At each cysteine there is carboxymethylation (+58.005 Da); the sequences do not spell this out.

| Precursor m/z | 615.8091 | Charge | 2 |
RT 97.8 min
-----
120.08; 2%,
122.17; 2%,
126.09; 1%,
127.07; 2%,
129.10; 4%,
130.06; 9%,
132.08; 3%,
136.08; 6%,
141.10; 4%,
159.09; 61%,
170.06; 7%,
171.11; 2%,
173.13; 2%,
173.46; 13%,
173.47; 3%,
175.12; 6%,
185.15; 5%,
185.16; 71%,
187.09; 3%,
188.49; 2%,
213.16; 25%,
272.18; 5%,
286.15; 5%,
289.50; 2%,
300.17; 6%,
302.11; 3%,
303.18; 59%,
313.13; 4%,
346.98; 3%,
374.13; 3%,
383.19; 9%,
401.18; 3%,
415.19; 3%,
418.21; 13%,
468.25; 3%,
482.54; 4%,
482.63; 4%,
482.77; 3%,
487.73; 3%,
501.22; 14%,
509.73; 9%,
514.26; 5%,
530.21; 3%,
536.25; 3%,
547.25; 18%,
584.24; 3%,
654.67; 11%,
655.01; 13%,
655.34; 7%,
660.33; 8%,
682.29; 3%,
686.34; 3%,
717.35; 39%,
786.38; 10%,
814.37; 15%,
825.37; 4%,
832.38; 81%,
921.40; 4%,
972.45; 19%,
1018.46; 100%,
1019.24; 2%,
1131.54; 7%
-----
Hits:
1. VLWS(fo)GLEDQR (90%)
Chemical formula: C54H83N15O18; Intensity explained: 73%; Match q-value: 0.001; From protein: Integrin alpha-3 (Itga3, Q62470); Position in protein: 147-156; Species: Mus musculus; Neutral mass: 1229.604 Da
Fragment annotation:
159.09 imm. W
171.11 internal-GL
175.12 y1
185.16 a2
213.16 b2
272.18 internal-LW-CO
300.17 internal-LW
302.11 internal-WS(fo)
303.18 y2
401.18 y3-NH3
418.21 y3
501.22 y8-NH3(2+)
509.73 y8(2+)
514.26 b4
547.25 y4
660.33 y5
717.35 y6
814.37 y7-H2O
832.38 y7
1018.46 y8
1131.54 y9

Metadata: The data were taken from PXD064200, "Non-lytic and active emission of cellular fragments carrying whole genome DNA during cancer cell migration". Species: Mus musculus. Peptides were produced with trypsin as the protease. For these measurements the instrument was Orbitrap Fusion.